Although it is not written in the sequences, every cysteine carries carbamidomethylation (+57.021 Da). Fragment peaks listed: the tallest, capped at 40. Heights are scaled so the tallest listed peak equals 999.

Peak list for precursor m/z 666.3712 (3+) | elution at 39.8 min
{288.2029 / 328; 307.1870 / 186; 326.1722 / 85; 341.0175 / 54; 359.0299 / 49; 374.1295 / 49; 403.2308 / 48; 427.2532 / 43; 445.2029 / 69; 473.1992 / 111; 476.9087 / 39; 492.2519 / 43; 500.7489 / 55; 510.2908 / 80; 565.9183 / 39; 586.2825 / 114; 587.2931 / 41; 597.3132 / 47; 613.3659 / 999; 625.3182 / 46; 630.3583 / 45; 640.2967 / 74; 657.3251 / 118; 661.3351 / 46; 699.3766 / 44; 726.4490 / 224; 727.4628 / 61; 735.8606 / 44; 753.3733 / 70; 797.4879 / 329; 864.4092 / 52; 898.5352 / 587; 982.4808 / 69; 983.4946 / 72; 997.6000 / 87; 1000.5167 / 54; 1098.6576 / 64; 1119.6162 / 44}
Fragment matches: 288.2029: y2 | 307.1870: y5²⁺ | 326.1722: internal PID | 374.1295: b4 | 403.2308: y3 | 427.2532: internal IALE | 445.2029: a5 | 473.1992: b5 | 586.2825: b6 | 613.3659: y5 | 640.2967: b7-NH3 | 657.3251: b7 | 726.4490: y6 | 753.3733: b8-NH3 | 797.4879: y7 | 898.5352: y8 | 982.4808: b10-H2O | 997.6000: y9 | 1098.6576: y10
Suggested sequence: NSDGVIALETVTALPIDLR
Chance of being right: 99%
Modified residues: none | Chemical formula: C87H149N23O30 | Monoisotopic mass: 1996.0841 Da | Precursor mass error: +3.9 ppm | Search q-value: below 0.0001 | Protein match: HEAT repeat domain-containing protein (MXAN_7309, Q1CW01) | Location: 372-390 | Residues whose order the peaks leave open: N1-G4, L8-E9, P15-I16, L18-R19

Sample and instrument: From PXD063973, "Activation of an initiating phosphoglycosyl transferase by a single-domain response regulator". Sample: Myxococcus xanthus DK 1622. Sample conditions: strain: DK1622 background; material: cells. The digestion used trypsin. Instrument used: Orbitrap Exploris 480. Fragmentation used: HCD.